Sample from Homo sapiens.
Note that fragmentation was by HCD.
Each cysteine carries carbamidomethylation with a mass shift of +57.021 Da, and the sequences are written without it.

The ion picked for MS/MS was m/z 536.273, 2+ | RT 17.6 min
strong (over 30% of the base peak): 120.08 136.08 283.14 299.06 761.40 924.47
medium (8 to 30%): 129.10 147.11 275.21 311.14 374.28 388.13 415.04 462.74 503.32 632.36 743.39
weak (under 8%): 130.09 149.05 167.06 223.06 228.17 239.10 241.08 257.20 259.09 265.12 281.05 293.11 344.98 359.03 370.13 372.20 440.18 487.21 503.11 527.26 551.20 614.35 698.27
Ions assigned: 147.11: y1 | 275.21: y2 | 374.28: y3 | 503.32: y4 | 632.36: y5 | 761.40: y6 | 924.47: y7 | 462.74: y7^2 | 311.14: b2 | 440.18: b3 | 698.27: b5 | 129.10: y1-H2O | 130.09: y1-NH3 | 257.20: y2-H2O | 614.35: y5-H2O | 743.39: y6-H2O | 372.20: y6-H2O^2 | 283.14: a2 | 228.17: internal-VK | 241.08: internal-EE-H2O | 259.09: internal-EE | 265.12: internal-YE-CO | 293.11: internal-YE | 370.13: internal-EEE-H2O | 388.13: internal-EEE | 487.21: internal-EEEV | 551.20: internal-YEEE | 120.08: F immonium | 136.08: Y immonium
Best candidate: FYEEEVKK, very strong
PTMs: none
Molecular formula: C50H74N10O16
Monoisotopic mass: 1070.5284 Da
Intensity explained: 87%
Backbone bonds with an ion: 7 of 7
From protein: Ethylmalonyl-CoA decarboxylase (ECHDC1, Q9NTX5)
Protein positions: 38-45
Species: Homo sapiens
Neutral mass: 1070.531 Da